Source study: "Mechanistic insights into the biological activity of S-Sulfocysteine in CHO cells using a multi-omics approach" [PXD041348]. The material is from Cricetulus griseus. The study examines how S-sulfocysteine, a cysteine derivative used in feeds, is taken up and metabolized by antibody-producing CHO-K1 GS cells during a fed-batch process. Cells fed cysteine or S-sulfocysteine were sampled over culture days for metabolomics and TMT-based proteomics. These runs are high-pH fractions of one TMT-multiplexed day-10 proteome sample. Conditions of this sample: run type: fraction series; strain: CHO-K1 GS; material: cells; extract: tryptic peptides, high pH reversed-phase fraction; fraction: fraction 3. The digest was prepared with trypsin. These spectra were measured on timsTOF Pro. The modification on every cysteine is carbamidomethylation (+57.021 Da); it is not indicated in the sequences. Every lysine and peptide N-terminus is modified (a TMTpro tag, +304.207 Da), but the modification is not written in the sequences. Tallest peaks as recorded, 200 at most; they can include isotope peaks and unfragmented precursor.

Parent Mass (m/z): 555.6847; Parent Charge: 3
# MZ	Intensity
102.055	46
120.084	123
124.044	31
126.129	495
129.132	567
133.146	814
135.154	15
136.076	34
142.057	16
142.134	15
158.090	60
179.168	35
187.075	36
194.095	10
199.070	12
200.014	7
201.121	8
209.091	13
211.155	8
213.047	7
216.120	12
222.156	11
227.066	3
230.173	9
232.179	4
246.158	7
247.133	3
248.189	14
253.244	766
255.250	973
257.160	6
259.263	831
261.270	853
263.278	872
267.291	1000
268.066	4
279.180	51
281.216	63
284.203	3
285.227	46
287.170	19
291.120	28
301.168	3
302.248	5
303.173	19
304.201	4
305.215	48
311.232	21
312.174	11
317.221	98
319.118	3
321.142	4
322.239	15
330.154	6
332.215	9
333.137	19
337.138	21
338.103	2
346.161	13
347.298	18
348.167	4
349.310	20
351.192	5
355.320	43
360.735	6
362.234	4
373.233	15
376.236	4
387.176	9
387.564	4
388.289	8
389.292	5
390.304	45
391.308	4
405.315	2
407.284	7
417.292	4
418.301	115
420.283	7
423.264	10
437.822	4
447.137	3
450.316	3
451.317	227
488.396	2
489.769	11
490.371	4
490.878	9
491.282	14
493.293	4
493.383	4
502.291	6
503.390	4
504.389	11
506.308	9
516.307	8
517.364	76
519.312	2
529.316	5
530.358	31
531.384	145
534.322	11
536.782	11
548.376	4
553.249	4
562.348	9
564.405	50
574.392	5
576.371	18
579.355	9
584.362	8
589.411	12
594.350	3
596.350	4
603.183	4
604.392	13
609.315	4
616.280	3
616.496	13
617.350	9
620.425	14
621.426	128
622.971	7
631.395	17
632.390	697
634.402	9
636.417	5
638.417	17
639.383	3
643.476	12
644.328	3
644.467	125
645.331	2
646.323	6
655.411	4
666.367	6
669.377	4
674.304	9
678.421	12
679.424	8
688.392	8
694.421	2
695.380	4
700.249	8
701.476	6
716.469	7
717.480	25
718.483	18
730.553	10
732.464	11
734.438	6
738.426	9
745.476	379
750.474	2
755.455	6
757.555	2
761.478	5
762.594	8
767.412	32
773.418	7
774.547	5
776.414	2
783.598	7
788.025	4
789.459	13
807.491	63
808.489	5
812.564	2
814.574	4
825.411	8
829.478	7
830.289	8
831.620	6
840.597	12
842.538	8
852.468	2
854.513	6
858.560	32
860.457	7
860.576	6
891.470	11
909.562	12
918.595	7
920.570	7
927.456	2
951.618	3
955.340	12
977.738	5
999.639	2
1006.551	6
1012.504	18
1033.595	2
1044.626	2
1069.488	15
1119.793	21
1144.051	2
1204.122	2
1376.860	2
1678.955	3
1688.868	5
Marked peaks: 451.317 = y1 +K | 564.405 = y2 +L | 621.426 = y3 +G | 750.474 = y4 +E | 807.491 = y5 +G | 920.570 = y6 +L | 418.301 = b1 +L | 517.364 = b2 +V | 632.390 = b3 +D | 745.476 = b4 +L | 858.560 = b5 +L | 1044.626 = b7 +GE | 732.464 = y4-H2O | 390.304 = a1 | 604.392 = a3 | 717.480 = a4 | 102.055 = Imm-E | 305.215 = tag ion | 126.129 = tag reporter | 129.132 = tag reporter | 133.146 = tag reporter | 135.154 = tag reporter | 391.308 = a1 iso1 | 718.483 = a4 iso1 | 808.489 = y5 iso1
Proposed peptide: LVDLLGEGLK (0.99)
Modifications: only the fixed ones; Formula: C64[13C]14H135N13[15N]4O21; Calculated mass: 1664.0370 Da; Mass error: -2.8 ppm; Explained intensity: 34%; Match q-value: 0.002